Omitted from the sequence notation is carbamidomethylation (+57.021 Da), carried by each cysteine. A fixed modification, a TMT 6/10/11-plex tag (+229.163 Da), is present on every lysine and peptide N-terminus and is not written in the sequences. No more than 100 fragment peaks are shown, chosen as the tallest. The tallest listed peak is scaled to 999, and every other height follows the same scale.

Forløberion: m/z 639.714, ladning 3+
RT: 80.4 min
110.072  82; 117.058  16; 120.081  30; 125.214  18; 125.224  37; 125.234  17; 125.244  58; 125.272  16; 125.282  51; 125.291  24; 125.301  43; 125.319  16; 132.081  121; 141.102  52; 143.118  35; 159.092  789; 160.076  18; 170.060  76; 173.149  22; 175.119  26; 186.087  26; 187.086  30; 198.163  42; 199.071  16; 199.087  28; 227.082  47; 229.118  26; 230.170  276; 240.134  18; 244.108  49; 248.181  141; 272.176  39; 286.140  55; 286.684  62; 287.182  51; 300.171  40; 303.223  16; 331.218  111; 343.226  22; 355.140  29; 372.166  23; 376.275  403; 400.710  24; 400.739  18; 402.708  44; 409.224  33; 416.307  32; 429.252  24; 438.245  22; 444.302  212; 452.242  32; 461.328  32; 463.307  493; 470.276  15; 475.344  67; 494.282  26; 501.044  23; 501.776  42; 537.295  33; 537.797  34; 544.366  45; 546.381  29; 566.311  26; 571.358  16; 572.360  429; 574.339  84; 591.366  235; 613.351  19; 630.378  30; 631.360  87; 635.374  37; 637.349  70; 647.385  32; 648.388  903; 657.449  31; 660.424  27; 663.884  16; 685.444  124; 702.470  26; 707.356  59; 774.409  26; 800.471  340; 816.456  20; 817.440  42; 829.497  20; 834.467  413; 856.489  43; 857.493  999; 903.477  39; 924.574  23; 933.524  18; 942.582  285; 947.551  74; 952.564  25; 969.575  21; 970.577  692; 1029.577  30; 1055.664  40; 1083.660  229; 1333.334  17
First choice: TIQLDGLLWGQSK (prob. 0.99)
Modifications: only the fixed ones; Elemental formula: C82[13C]8H147N19[15N]2O24; Calculated mass: 1916.1137 Da; Share of listed intensity explained: 78%; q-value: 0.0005; Source protein: Elongation factor 1-beta (eef1b2, A0A8C4ZJE4); Residues: 170-182; Measured neutral mass: 1916.120 Da; Stretches of unproven order: none
Marked peaks: y1 +K = 376.275 | y2 +S = 463.307 | y3 +Q = 591.366 | y4 +G = 648.388 | y5 +W = 834.467 | y6 +L = 947.551 | b1 +T = 331.218 | b2 +I = 444.302 | b3 +Q = 572.360 | b4 +L = 685.444 | b5 +D = 800.471 | b6 +G = 857.493 | b7 +L = 970.577 | b8 +L = 1083.660 | y3-NH3 = 574.339 | y3-H2O^2 = 287.182 | y4-H2O = 630.378 | y4-NH3 = 631.360 | y5-H2O = 816.456 | y5-NH3 = 817.440 | y5-NH3^2 = 409.224 | b7-H2O = 952.564 | a1 = 303.223 | a2 = 416.307 | a3 = 544.366 | a4 = 657.449 | a6 = 829.497 | a7 = 942.582 | a8 = 1055.664 | int. GQ = 186.087 | int. LD = 229.118 | int. WG = 244.108 | int. LW-CO = 272.176 | int. LDG = 286.140 | int. LW = 300.171 | int. WGQ = 372.166 | int. GLLW = 470.276 | imm W = 159.092 | cleaved tag = 230.170

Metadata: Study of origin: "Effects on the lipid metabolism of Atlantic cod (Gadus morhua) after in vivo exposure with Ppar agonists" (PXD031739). Biological source: Gadus morhua. Recorded for this sample: material: liver. Proteolysis: trypsin. Peptides were fragmented with HCD and the spectra were recorded on Q Exactive.